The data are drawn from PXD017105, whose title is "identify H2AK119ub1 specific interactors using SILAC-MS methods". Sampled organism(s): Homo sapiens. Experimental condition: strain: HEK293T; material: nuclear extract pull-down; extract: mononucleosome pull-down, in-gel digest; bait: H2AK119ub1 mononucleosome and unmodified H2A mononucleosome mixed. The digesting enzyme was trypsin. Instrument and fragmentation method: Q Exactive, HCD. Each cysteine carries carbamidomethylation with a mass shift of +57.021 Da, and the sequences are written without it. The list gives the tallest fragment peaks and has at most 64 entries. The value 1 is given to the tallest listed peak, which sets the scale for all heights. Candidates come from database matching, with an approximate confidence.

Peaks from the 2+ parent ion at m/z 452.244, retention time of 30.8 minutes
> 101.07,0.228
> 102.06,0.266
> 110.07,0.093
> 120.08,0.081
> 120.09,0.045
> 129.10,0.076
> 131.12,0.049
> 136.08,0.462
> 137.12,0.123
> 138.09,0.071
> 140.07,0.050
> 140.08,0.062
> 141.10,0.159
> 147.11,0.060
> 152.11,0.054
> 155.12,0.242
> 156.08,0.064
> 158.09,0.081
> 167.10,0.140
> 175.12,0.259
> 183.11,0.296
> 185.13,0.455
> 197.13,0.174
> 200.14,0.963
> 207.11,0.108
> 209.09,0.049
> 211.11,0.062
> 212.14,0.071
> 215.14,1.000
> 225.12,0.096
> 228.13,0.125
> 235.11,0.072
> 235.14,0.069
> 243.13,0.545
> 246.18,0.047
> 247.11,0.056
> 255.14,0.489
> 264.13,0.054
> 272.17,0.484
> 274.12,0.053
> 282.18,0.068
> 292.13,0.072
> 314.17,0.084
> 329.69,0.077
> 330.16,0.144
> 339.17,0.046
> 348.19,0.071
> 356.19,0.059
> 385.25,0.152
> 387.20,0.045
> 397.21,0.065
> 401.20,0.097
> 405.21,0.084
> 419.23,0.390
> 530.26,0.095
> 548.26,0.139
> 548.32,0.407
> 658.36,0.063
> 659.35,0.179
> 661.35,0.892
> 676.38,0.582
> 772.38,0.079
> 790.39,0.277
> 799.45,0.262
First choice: LELEAYR(+10.01) [99%]
Chemical formula: C34[13C]6H64N6[15N]4O13
Theoretical neutral mass: 902.4737 Da
Backbone bonds with an ion: 5 of 6
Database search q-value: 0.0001
Protein: Telomeric repeat-binding factor 2-interacting protein 1 (TERF2IP, Q9NYB0)
Location: 94-100
Protein's organism: Homo sapiens
Order taken from the database: L3-E4
Fragment ions:
> 101.07,0.228 none
> 102.06,0.266 imm E
> 110.07,0.093 none
> 120.08,0.081 none
> 120.09,0.045 none
> 129.10,0.076 none
> 131.12,0.049 none
> 136.08,0.462 imm Y
> 137.12,0.123 none
> 138.09,0.071 none
> 140.07,0.050 none
> 140.08,0.062 none
> 141.10,0.159 none
> 147.11,0.060 none
> 152.11,0.054 none
> 155.12,0.242 none
> 156.08,0.064 none
> 158.09,0.081 none
> 167.10,0.140 none
> 175.12,0.259 none
> 183.11,0.296 none
> 185.13,0.455 y1
> 197.13,0.174 none
> 200.14,0.963 none
> 207.11,0.108 none
> 209.09,0.049 none
> 211.11,0.062 none
> 212.14,0.071 none
> 215.14,1.000 a2
> 225.12,0.096 b2-18
> 228.13,0.125 none
> 235.11,0.072 none
> 235.14,0.069 none
> 243.13,0.545 b2
> 246.18,0.047 none
> 247.11,0.056 none
> 255.14,0.489 none
> 264.13,0.054 none
> 272.17,0.484 none
> 274.12,0.053 none
> 282.18,0.068 none
> 292.13,0.072 none
> 314.17,0.084 int. LEA
> 329.69,0.077 none
> 330.16,0.144 none
> 339.17,0.046 none
> 348.19,0.071 y2
> 356.19,0.059 none
> 385.25,0.152 none
> 387.20,0.045 none
> 397.21,0.065 none
> 401.20,0.097 none
> 405.21,0.084 none
> 419.23,0.390 y3
> 530.26,0.095 y4-18
> 548.26,0.139 none
> 548.32,0.407 none
> 658.36,0.063 none
> 659.35,0.179 none
> 661.35,0.892 y5
> 676.38,0.582 none
> 772.38,0.079 y6-18
> 790.39,0.277 y6
> 799.45,0.262 none